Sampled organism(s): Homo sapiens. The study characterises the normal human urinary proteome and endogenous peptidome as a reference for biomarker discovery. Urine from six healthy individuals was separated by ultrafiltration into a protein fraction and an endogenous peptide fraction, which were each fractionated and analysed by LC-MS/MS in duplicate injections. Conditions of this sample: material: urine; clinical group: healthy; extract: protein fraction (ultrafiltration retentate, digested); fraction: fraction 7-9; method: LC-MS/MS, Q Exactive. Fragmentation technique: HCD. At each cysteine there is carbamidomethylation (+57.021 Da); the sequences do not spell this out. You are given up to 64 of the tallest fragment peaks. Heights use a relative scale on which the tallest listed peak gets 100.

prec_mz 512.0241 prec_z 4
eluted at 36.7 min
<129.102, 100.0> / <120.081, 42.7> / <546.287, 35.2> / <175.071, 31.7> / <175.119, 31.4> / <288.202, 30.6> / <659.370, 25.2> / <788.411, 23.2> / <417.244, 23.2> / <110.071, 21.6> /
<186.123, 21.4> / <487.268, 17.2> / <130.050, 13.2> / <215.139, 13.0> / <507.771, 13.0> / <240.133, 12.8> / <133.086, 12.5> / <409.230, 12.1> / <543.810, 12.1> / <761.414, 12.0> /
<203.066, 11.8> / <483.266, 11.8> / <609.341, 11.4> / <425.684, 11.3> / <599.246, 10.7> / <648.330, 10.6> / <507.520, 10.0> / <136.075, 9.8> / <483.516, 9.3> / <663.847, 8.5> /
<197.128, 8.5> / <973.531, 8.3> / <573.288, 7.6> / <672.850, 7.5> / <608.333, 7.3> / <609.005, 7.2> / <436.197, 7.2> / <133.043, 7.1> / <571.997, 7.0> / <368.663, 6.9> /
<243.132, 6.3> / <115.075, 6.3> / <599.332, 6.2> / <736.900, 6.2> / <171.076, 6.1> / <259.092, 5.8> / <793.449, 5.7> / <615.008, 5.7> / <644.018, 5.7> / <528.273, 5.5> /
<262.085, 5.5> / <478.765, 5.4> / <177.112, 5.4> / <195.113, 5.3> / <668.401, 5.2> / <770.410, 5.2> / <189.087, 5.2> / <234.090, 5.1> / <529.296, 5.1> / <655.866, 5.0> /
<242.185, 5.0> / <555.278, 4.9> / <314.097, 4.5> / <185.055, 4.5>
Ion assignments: 175.119 -> y1 +R; 288.202 -> y2 +L; 417.244 -> y3 +E; 546.287 -> y4 +E; 659.370 -> y5 +L; 788.411 -> y6 +E; 973.531 -> y8 +GK; 487.268 -> y8++; 543.810 -> y9++ +I; 608.333 -> y10++ +E; 672.850 -> y11++ +E; 736.900 -> y12++ +K; 529.296 -> y13+++ +L; 571.997 -> y14+++ +K; 615.008 -> y15+++ +E; 644.018 -> y16+++ +S; 483.266 -> y16++++; 203.066 -> b2 +DS; 573.288 -> b5 +EKL; 528.273 -> y4-H2O; 770.410 -> y6-H2O; 663.847 -> y11-H2O++; 185.055 -> b2-H2O; 314.097 -> b3-H2O; 555.278 -> b5-H2O; 175.071 -> a2; 507.520 -> prec-H2O++++; 507.771 -> prec-NH3++++; 186.123 -> int(GK); 215.139 -> int(EI-CO); 242.185 -> int(KL); 243.132 -> int(EI); 259.092 -> int(EE); 483.516 -> y16++++ iso1
Peptide call: DSEKLKEEIGKELEELR
Posterior probability: 0.99
Chemical formula: C87H149N23O33; Error: -0.7 ppm; Explained intensity: 53%; Bonds covered: 15 of 16; Taxon: Homo sapiens